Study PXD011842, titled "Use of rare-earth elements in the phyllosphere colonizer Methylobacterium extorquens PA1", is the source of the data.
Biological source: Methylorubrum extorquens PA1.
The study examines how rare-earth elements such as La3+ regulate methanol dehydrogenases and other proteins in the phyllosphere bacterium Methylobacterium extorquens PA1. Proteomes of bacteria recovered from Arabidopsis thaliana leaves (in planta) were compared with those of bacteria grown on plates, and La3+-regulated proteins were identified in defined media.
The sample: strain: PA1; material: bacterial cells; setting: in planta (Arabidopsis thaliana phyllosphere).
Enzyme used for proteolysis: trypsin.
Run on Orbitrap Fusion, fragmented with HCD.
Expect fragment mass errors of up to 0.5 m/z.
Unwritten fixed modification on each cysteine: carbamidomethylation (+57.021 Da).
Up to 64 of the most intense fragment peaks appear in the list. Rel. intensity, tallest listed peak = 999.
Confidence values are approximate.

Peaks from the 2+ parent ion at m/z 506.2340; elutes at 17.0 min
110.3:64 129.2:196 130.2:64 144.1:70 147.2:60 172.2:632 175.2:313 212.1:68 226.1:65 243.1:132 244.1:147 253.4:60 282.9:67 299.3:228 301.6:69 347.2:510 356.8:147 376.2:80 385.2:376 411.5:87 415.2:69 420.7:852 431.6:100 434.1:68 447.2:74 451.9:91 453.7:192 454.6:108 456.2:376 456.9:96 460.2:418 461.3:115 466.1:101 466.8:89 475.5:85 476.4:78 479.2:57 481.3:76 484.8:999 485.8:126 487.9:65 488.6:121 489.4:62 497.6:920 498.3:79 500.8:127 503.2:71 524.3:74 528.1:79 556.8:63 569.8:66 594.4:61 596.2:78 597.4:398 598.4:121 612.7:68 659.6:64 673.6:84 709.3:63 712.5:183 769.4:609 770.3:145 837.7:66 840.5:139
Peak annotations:
175.2  y1 +R
347.2  y3 +GD
460.2  y4 +L
597.4  y5 +H
299.3  y5^2
712.5  y6 +D
356.8  y6^2
769.4  y7 +G
385.2  y7^2
840.5  y8 +A
420.7  y8^2
456.2  y9^2 +A
172.2  b2 +[+43.0058]-GA
243.1  b3 +A
415.2  b5 +GD
144.1  a2
524.3  a6
497.6  parent-18^2
110.3  H immonium
461.3  y4 isotope
598.4  y5 isotope
770.3  y7 isotope
What it could be:
1. [+43.0058]-GAAGDHLGDR (prob. 85%)
PTMs: carbamylation on the N-terminus; Mass error: +0.5 ppm; Intensity explained: 60%; Cleavages seen: 8 of 9; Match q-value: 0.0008; Observed mass: 1010.453 Da; Order taken from the database: G8-D9